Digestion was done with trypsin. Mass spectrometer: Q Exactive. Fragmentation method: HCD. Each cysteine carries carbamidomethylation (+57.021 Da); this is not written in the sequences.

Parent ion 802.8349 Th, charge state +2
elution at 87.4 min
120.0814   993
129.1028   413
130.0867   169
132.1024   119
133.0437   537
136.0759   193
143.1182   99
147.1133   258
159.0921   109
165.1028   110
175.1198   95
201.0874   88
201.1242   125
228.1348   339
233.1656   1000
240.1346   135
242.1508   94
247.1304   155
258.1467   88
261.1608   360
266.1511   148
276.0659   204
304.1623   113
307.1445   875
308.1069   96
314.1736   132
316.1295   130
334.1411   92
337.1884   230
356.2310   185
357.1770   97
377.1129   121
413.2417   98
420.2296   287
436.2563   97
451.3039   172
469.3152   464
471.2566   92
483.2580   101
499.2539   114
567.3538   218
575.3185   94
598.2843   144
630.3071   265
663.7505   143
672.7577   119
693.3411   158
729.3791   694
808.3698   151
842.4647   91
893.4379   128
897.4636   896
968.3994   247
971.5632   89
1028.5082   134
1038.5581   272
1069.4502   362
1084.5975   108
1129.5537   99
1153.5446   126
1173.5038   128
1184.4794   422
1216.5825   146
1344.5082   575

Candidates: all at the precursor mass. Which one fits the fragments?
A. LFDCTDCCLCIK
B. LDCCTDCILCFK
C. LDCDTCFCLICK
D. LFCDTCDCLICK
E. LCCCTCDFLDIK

Candidate D. Matches (b and y ions) = 8 for A, 1 for B, 4 for C, 11 for D and 1 for E.

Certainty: high
Marked peaks:
m/z 147.1133: y1
m/z 307.1445: y2
m/z 420.2296: y3
m/z 693.3411: y5
m/z 808.3698: y6
m/z 968.3994: y7
m/z 1069.4502: y8
m/z 1184.4794: y9
m/z 1344.5082: y10
m/z 672.7577: y10²⁺
m/z 261.1608: b2
m/z 129.1028: y1-H2O
m/z 130.0867: y1-NH3
m/z 663.7505: y10-H2O²⁺
m/z 233.1656: a2
m/z 276.0659: int(CD)
m/z 308.1069: int(FC)
m/z 377.1129: int(CDT)
m/z 120.0814: immonium F
m/z 133.0437: immonium C(cam)